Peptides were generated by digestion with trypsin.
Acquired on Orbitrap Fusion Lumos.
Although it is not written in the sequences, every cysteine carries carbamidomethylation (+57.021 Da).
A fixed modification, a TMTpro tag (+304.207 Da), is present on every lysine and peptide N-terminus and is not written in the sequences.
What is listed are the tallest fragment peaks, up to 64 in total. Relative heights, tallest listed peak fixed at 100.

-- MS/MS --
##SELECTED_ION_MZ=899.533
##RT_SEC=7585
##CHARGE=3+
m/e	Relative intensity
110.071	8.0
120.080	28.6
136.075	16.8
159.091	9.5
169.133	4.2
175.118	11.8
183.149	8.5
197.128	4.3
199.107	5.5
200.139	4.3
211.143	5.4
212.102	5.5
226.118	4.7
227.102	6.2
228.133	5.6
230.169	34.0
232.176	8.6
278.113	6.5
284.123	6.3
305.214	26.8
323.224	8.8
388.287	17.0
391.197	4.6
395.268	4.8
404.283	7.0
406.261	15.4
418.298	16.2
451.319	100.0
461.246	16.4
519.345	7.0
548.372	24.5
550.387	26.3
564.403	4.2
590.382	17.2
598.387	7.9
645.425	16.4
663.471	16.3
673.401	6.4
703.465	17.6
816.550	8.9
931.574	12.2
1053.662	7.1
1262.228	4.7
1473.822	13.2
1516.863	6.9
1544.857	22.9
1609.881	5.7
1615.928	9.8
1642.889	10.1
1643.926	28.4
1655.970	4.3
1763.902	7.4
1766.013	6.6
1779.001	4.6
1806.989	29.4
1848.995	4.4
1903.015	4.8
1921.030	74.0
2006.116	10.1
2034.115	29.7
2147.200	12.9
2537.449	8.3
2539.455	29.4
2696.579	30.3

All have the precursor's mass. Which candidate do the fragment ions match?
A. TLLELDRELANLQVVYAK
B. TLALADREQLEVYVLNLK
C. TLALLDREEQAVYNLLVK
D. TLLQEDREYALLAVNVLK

The answer is TLALLDREEQAVYNLLVK, option C. b and y ions matched to peaks: 3 for A, 10 for B, 18 for C and 6 for D.

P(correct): 99%
Marked peaks: 136.075 [immonium Y] | 200.139 [internal NL-28] | 228.133 [internal NL] | 278.113 [internal YN] | 305.214 [tag ion] | 391.197 [internal YNL] | 406.261 [b(1)] | 451.319 [y(1)] | 519.345 [b(2)] | 550.387 [y(2)] | 590.382 [b(3)] | 663.471 [y(3)] | 703.465 [b(4)] | 816.550 [b(5)] | 931.574 [b(6)] | 1053.662 [y(6)] | 1473.822 [b(10)] | 1516.863 [a(11)] | 1544.857 [b(11)] | 1615.928 [a(12)] | 1643.926 [b(12)] | 1766.013 [y(12)] | 1779.001 [a(13)] | 1806.989 [b(13)] | 1903.015 [b(14)-18] | 1921.030 [b(14)] | 2006.116 [a(15)] | 2034.115 [b(15)] | 2147.200 [b(16)] | 2696.579 [p]